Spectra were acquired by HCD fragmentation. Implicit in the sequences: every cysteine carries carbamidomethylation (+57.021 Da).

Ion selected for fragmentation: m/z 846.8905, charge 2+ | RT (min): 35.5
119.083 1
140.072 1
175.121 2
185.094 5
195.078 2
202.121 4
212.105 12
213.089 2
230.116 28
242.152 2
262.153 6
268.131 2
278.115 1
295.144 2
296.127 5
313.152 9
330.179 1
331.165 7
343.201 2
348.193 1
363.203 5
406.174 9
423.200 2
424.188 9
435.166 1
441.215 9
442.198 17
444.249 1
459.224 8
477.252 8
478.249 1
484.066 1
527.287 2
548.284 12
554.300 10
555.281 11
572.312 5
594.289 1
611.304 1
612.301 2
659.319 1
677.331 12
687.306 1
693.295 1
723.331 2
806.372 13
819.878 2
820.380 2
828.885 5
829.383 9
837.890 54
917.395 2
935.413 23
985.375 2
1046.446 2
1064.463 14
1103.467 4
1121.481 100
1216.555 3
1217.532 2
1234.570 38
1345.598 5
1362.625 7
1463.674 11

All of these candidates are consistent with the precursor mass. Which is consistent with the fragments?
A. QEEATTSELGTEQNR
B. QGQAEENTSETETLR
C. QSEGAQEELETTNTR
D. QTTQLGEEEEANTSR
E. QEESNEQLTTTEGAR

Pick D, QTTQLGEEEEANTSR. Looking at matched b and y ions, we get 2 for A, 1 for B, 1 for C, 17 for D and 1 for E.

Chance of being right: 99%
Fragment annotation:
- 1121.481: y10
- 837.890: precursor-18(2+)
- 1234.570: y11
- 230.116: b2
- 935.413: y8
- 442.198: b4-17
- 1064.463: y9
- 806.372: y7
- 677.331: y6
- 212.105: b2-18
- 548.284: y5
- 1463.674: y13
- 555.281: b5-17
- 554.300: b5-18
- 441.215: b4-18
- 313.152: b3-18
- 459.224: b4
- 331.165: b3
- 1362.625: y12
- 262.153: y2
- 1345.598: y12-17
- 572.312: b5
- 363.203: y3
- 202.121: a2
- 1103.467: y10-18
- 1216.555: b11
- 723.331: y13-18(2+)
- 175.121: y1
- 213.089: b2-17
- 1046.446: y9-18
- 242.152: int(QL)
- 612.301: b6-17
- 1217.532: y11-17
- 343.201: int(TQL)
- 659.319: y6-18
- 444.249: int(TTQL)